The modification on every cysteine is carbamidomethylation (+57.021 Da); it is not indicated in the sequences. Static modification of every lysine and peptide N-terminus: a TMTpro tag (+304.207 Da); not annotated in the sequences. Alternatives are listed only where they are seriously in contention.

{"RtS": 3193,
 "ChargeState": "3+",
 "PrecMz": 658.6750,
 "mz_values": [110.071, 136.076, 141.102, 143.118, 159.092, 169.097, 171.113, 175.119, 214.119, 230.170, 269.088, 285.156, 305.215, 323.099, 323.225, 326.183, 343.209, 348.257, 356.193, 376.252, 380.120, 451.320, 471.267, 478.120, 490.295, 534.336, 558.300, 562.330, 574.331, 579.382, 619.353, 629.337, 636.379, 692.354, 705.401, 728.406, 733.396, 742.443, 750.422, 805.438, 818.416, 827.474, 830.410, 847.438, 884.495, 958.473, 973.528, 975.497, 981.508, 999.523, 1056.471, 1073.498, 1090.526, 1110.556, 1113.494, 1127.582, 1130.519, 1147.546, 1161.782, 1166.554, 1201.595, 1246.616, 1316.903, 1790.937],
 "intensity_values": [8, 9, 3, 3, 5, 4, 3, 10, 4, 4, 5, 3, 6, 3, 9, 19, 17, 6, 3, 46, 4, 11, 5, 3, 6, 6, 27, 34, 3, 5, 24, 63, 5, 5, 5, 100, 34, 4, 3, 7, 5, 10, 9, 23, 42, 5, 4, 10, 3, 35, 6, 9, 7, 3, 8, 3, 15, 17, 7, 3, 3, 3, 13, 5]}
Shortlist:
- AWGNNQDGVVASQPAR | 99%
Elemental formula: C78[13C]7H133N25[15N]2O27
Share of listed intensity explained: 80%
Backbone bonds with an ion: 14 of 15
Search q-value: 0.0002
Protein's organism: Rattus norvegicus
Precursor neutral mass: 1973.003 Da
Order not shown by the fragments: P14-A15
Peak identities: 175.12 is y1, 343.21 is y3, 471.27 is y4, 558.30 is y5, 629.34 is y6, 728.41 is y7, 827.47 is y8, 884.50 is y9, 999.52 is y10, 1127.58 is y11, 376.25 is b1, 562.33 is b2, 619.35 is b3, 733.40 is b4, 847.44 is b5, 975.50 is b6, 1090.53 is b7, 1147.55 is b8, 1246.62 is b9, 326.18 is y3-NH3, 356.19 is y7-NH3++, 981.51 is y10-H2O, 1110.56 is y11-NH3, 830.41 is b5-NH3, 958.47 is b6-NH3, 1073.50 is b7-NH3, 1130.52 is b8-NH3, 348.26 is a1, 534.34 is a2, 705.40 is a4, 141.10 is int(PA-CO), 143.12 is int(VA-CO), 169.10 is int(PA), 171.11 is int(VA), 159.09 is immonium W, 305.22 is cleaved tag

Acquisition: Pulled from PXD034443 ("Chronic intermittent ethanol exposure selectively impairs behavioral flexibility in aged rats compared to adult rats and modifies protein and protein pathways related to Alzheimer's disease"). The sample was taken from Rattus norvegicus. Experimental condition: material: hippocampus; time: young adult (8 weeks old at start); tmt mix: ethanol gavage and water gavage rats; fraction: 2. For digestion, trypsin was used. Measured on Q Exactive HF.